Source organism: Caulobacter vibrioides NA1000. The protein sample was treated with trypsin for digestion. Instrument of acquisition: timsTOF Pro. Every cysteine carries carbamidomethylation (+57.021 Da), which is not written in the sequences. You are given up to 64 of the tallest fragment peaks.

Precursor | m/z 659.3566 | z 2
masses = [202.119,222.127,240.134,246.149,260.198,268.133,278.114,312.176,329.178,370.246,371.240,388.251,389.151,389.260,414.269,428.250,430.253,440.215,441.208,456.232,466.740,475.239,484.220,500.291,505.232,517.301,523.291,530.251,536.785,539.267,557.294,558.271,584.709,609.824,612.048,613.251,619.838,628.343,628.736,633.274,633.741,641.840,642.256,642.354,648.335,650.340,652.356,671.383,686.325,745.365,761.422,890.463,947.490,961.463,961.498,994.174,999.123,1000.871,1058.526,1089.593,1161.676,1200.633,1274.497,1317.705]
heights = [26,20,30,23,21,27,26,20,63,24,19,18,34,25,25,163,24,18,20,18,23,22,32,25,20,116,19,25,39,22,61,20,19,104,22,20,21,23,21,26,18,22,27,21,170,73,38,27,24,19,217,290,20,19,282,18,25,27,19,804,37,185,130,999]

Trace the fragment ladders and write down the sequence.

In neutral form, the 2+ precursor at m/z 659.3566 has a mass of 1316.699 Da.

Take water plus a proton (19.018) as the start and read the y series from the C-terminus:
y2 260.198: +241.180 = a mass that would fit K + L/I
y3 388.251: +128.053 = Q
y4 517.301: +129.050 = E
y5 648.335: +131.034 = M
y6 761.422: +113.087 = L/I
y7 890.463: +129.041 = E
y8 961.498: +71.035 = A
y9 1089.593: +128.095 = K
Last y ion to MH+: 228.11 = a mass that would fit D + L/I, or E + V, or M + P

Beginning at a proton (1.007), read the b ions from the N-terminus:
b 428.250: +427.243 = a gap that this step does not resolve
b 557.294: +129.044 = E
b 1058.526: +501.232 = a gap that this step does not resolve
MH+ minus water minus the last b ion: 241.17 = a mass that would fit K + L/I

From these steps alone: (228.11 Da)KAELMEQ(241.180 Da). Any L could be I.

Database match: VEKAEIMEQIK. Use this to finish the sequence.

VE weighs 228.111, for the gap of 228.11.
IK weighs 241.179, for the gap of 241.180.
Total: 1316.701 Da calculated, 1316.699 Da from the precursor.

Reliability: 0.99
Matched peaks: {"260.198": "y(2)", "370.246": "y(3)-H2O", "388.251": "y(3)", "389.151": "int MEQ", "428.250": "b(4)", "517.301": "y(4)", "536.785": "y(9)-NH3++", "557.294": "b(5)", "609.824": "y(10)++", "648.335": "y(5)", "650.340": "precursor-H2O++", "652.356": "b(6)-H2O", "761.422": "y(6)", "890.463": "y(7)", "961.498": "y(8)", "1058.526": "b(9)", "1089.593": "y(9)", "1200.633": "y(10)-H2O", "1317.705": "precursor"}